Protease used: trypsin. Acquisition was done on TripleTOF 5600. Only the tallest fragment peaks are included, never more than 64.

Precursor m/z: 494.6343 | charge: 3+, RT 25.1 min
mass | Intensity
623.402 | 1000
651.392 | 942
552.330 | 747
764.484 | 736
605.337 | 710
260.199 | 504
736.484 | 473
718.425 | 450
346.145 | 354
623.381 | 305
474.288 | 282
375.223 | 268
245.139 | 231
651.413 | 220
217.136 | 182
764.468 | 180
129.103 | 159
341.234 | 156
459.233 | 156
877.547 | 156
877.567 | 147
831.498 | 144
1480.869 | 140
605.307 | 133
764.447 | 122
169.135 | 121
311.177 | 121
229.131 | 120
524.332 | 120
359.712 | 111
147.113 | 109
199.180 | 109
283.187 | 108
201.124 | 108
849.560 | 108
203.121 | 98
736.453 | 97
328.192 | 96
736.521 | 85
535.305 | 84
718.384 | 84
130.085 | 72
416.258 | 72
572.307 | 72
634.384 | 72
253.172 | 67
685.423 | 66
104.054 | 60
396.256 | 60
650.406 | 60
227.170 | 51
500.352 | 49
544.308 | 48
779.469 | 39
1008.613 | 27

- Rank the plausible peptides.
  ALRPGGVLLMVDIK 99%

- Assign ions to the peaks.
  y1	147.113
y2	260.199
y3	375.223
y4	474.288
y5	605.337
y6	718.425
y6++	359.712
y7	831.498
y7++	416.258
b3	341.234
b6	552.330
b7	651.392
b8	764.484
b9	877.567
b10	1008.613
y1-H2O	129.103
y1-NH3	130.085
b6-NH3	535.305
b7-NH3	634.384
a6	524.332
a7	623.402
a8	736.484
internal MVD	346.145
internal LMVD	459.233
imm(M)	104.054

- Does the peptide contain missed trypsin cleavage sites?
  Zero.

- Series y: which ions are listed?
  y1, y2, y3, y4, y5, y6 and y7.

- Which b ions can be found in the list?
  b3, b6, b7, b8, b9 and b10.